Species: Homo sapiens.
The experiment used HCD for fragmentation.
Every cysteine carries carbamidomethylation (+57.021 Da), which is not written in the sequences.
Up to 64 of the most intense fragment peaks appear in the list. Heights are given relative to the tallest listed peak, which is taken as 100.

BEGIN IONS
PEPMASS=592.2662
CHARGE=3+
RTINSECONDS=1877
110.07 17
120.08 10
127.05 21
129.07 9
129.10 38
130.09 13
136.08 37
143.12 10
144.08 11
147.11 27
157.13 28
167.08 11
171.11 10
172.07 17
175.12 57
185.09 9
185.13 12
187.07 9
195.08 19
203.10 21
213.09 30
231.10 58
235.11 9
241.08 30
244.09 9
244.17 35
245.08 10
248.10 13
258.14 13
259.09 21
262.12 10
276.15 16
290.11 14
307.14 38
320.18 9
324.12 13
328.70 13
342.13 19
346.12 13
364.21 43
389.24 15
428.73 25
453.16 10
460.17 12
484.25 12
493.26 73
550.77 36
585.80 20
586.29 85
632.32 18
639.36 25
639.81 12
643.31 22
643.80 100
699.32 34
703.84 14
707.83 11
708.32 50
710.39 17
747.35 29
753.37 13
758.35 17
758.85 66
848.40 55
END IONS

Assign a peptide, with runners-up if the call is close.
EETEDAN(deam)EEAPLRDR (prob. 99%)

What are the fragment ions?
y1 (175.12), int. DA (187.07), a2 (231.10), b2-H2O (241.08), int. ED (245.08), b2 (259.09), y5-NH3^2 (320.18), y5^2 (328.70), b3-H2O (342.13), int. TED (346.12), y6^2 (364.21), y7^2 (428.73), y8-H2O^2 (484.25), y8^2 (493.26), y9^2 (550.77), y10^2 (586.29), y5-NH3 (639.36), y11^2 (643.80), y12-H2O^2 (699.32), y12^2 (708.32), y6-NH3 (710.39), y13^2 (758.85)

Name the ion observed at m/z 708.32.
m/z 708.32 = y12^2; the last 12 residues (EDANEEAPLRDR), charge 2+.